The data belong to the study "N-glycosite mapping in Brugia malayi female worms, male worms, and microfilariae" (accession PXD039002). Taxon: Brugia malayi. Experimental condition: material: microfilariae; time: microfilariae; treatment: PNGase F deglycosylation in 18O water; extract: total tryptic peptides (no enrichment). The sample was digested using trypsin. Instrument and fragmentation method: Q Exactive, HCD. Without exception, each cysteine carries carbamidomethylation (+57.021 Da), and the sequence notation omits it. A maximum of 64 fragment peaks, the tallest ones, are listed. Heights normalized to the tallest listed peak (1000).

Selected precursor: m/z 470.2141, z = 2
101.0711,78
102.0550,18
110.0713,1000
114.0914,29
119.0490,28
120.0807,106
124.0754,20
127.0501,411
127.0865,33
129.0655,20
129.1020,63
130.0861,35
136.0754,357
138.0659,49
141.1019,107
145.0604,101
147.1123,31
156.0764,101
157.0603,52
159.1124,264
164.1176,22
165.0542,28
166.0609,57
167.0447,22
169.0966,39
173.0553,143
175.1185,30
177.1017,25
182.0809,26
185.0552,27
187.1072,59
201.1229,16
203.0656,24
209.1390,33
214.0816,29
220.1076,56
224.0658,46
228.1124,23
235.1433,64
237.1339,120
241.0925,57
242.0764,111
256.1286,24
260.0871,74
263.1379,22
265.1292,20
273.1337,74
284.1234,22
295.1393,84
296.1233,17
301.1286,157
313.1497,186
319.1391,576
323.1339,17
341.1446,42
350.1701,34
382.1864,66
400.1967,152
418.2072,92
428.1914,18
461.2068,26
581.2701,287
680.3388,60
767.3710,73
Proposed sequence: GDSVYVHY, firm
Modifications: none; Formula: C43H58N10O14; Intensity explained: 65%; Backbone bonds with an ion: 6 of 7; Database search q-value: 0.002; Order not fixed by the main ion series: G1-D2
Ions assigned:
* 110.0713 = immonium H
* 136.0754 = immonium Y
* 145.0604 = a2+
* 159.1124 = internal SV-CO
* 169.0966 = internal SV-H2O
* 173.0553 = b2+
* 182.0809 = y1+
* 185.0552 = internal DS-H2O
* 187.1072 = internal SV
* 203.0656 = internal DS
* 209.1390 = internal VH-CO
* 235.1433 = internal VY-CO
* 237.1339 = internal VH
* 242.0764 = b3-H2O+
* 260.0871 = b3+
* 263.1379 = internal VY
* 301.1286 = y2-H2O+
* 319.1391 = y2+
* 341.1446 = b4-H2O+
* 350.1701 = internal SVY
* 400.1967 = y3-H2O+
* 418.2072 = y3+
* 461.2068 = parent-H2O++
* 581.2701 = y4+
* 680.3388 = y5+
* 767.3710 = y6+